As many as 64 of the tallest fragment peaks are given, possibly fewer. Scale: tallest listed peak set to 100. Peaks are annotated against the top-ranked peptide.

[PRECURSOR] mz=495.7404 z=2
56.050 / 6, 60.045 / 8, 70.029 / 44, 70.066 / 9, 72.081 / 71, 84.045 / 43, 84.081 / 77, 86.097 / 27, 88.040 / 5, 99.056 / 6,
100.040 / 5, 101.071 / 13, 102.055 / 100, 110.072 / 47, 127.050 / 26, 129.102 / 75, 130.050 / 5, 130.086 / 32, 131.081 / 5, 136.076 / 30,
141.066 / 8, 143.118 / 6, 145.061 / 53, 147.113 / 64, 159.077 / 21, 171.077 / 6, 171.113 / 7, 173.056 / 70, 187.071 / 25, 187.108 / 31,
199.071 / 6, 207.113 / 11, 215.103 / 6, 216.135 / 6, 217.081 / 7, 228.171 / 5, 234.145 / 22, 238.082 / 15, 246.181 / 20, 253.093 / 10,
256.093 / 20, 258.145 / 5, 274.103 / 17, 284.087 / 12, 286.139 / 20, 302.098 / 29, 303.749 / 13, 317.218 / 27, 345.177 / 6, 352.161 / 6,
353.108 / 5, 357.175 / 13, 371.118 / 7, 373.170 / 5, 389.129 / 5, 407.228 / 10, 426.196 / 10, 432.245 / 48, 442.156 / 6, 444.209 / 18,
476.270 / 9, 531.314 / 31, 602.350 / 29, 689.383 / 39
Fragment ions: [(147.113, "y1+ +K"), (246.181, "y2+ +V"), (317.218, "y3+ +A"), (432.245, "y4+ +D"), (531.314, "y5+ +V"), (602.350, "y6+ +A"), (689.383, "y7+ +S"), (173.056, "b2+ +N[Deamidated]G"), (302.098, "b3+ +E"), (389.129, "b4+ +S"), (129.102, "y1-H2O+"), (130.086, "y1-NH3+"), (228.171, "y2-H2O+"), (284.087, "b3-H2O+"), (371.118, "b4-H2O+"), (442.156, "b5-H2O+"), (88.040, "a1+"), (145.061, "a2+"), (274.103, "a3+"), (258.145, "SAV internal"), (286.139, "AVD internal"), (357.175, "AVDA internal"), (373.170, "SAVD internal"), (60.045, "immonium S"), (72.081, "immonium V"), (84.045, "immonium E-H2O"), (84.081, "immonium K-NH3"), (102.055, "immonium E")]
Suggested sequence: N[Deamidated]GESAVDAVK - firm, 99%
Molecular formula: C40H67N11O18
Precursor error: -0.3 ppm
Matched intensity: 64%
Bond coverage: 8 of 9
Observed mass: 989.466 Da
Residues the ladder does not order: N1-G2

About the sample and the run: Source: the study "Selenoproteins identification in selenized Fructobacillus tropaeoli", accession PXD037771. The sample was obtained from Fructobacillus tropaeoli. Sample details: strain: CRL 2034; material: cell-free extract; medium: MRSf; time: 24 h growth; extract: size-exclusion chromatography selenium peak fraction, trypsin digest. The enzyme used for digestion was trypsin. Recorded with HCD fragmentation (instrument: Q Exactive HF).